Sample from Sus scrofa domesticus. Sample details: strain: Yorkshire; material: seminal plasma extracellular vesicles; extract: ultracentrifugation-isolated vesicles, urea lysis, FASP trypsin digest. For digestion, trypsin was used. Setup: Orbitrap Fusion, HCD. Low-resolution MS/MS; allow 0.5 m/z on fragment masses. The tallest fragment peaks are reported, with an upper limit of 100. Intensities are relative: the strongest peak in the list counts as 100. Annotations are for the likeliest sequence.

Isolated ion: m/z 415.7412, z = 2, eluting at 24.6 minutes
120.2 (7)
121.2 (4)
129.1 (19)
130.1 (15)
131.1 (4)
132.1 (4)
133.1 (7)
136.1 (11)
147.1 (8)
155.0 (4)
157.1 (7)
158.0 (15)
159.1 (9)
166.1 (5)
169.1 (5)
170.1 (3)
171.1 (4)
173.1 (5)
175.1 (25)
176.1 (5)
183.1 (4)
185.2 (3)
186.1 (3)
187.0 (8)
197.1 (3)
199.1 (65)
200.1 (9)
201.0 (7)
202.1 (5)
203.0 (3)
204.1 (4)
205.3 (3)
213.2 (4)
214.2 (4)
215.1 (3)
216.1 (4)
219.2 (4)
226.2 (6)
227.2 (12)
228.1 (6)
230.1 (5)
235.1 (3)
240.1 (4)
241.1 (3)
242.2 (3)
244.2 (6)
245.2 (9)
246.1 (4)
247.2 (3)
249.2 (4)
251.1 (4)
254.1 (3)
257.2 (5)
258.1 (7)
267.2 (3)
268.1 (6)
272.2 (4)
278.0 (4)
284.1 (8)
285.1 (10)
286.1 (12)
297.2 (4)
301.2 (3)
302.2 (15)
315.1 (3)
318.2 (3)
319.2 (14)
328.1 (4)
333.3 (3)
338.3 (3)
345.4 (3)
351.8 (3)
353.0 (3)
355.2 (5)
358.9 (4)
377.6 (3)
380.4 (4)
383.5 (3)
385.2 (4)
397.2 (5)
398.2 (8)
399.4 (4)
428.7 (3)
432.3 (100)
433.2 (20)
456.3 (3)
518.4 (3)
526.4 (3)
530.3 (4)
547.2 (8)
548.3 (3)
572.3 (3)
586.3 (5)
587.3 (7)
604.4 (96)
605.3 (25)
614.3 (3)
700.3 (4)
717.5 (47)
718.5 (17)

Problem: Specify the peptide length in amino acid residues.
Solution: The peptide has 8 residues.

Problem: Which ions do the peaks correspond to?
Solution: y1 175.1; y3 319.2; y4 432.3; y5 547.2; y6 604.4; y7 717.5; b2 227.2; b3 284.1; y1-H2O 157.1; y1-NH3 158.0; y2-NH3 245.2; y3-H2O 301.2; y3-NH3 302.2; y6-NH3 587.3; a2 199.1; y4 iso1 433.2; y5 iso1 548.3; y6 iso1 605.3; y7 iso1 718.5

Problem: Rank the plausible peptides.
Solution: ILGDLGSR
P(correct): 0.99